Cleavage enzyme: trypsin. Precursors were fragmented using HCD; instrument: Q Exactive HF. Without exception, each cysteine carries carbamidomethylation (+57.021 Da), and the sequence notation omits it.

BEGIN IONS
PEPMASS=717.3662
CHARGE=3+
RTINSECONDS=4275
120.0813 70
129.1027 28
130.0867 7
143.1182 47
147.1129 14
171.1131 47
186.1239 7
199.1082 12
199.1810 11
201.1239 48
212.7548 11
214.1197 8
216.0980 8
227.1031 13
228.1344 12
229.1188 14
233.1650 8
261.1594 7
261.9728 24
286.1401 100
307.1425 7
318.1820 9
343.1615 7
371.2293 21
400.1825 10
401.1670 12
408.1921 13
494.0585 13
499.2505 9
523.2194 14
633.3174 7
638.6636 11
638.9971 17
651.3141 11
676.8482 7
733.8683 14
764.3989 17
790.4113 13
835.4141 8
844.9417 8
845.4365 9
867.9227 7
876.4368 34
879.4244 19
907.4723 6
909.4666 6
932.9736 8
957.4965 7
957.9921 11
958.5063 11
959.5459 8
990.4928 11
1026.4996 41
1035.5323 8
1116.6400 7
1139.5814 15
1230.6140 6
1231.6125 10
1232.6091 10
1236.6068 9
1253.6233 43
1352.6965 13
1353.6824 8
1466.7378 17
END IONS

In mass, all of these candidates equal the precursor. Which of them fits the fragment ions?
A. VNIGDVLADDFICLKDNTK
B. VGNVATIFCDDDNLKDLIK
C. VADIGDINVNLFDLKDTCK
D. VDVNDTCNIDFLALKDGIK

C (VADIGDINVNLFDLKDTCK). The b and y ions that match come to 4 for A, 1 for B, 20 for C and 1 for D.

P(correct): 0.99
Peak identities: 120.0813 is Imm-F, 129.1027 is y1-H2O, 130.0867 is y1-NH3, 143.1182 is a2, 147.1129 is y1, 171.1131 is b2, 186.1239 is int. NV-CO, 201.1239 is int. DI-CO, 214.1197 is int. NV, 228.1344 is int. IN, 229.1188 is int. DI, 233.1650 is int. LF-CO, 261.1594 is int. LF, 286.1401 is b3, 307.1425 is y2, 343.1615 is int. DIN, 400.1825 is int. GDIN, 401.1670 is int. DIGD, 408.1921 is y3, 523.2194 is y4, 651.3141 is y5, 676.8482 is y11 2+, 733.8683 is y12 2+, 764.3989 is y6, 790.4113 is y13 2+, 867.9227 is y15-NH3 2+, 876.4368 is y15 2+, 879.4244 is y7, 932.9736 is y16 2+, 990.4928 is y17 2+, 1026.4996 is y8, 1139.5814 is y9, 1253.6233 is y10, 1352.6965 is y11, 1466.7378 is y12